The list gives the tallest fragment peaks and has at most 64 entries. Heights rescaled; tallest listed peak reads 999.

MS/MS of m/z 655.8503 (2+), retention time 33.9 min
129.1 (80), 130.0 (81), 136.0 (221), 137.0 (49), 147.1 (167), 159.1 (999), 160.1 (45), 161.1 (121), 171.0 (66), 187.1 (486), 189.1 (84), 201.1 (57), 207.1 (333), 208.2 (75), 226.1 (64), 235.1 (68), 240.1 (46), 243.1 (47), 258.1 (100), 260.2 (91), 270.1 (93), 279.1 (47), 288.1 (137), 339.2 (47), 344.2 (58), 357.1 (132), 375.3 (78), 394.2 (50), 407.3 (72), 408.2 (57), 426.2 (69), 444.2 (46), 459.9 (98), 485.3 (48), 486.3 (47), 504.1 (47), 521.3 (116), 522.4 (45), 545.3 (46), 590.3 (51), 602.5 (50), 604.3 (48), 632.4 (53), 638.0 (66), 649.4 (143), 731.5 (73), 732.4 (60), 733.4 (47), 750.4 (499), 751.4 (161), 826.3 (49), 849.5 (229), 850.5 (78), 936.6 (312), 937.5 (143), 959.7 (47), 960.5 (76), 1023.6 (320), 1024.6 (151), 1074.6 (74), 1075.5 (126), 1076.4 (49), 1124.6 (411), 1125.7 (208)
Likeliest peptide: SVTSSVTQNFLK - 99%
Molecular formula: C57H95N15O20
Calculated mass: 1309.6878 Da
Source protein: Nicotinate-nucleotide--dimethylbenzimidazole phosphoribosyltransferase (cobT, B8I7A3)
Protein positions: 81-92
Taxon: Ruminiclostridium cellulolyticum
Precursor neutral mass: 1309.686 Da
Peak assignments: 129.1: y1-H2O, 130.0: y1-NH3, 147.1: y1, 159.1: a2, 187.1: b2, 260.2: y2 or a3, 270.1: b3-H2O, 288.1: b3, 375.3: b4, 407.3: y3, 444.2: b5-H2O, 459.9: y8-H2O 2+, 521.3: y4, 522.4: y4 M+1, 632.4: y5-NH3, 649.4: y5, 750.4: y6, 751.4: y6 M+1, 849.5: y7, 850.5: y7 M+1, 936.6: y8, 937.5: y8 M+1, 1023.6: y9, 1024.6: y9 M+1, 1124.6: y10, 1125.7: y10 M+1

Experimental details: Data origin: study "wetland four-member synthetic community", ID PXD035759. Experimental condition: organism: Ruminiclostridium cellulolyticum + Desulfovibrio vulgaris + Methanospirillum hungatei + Methanosaeta concilii; strain: H10 + Hildenborough + JF-1 + GP6; material: cells (quad-culture cell pellet); medium: modified VM medium with 10 g/L cellulose. The protein sample was treated with trypsin for digestion. Mass spectrometer LTQ Orbitrap Elite, fragmentation HCD. Expect fragment mass errors of up to 0.5 m/z.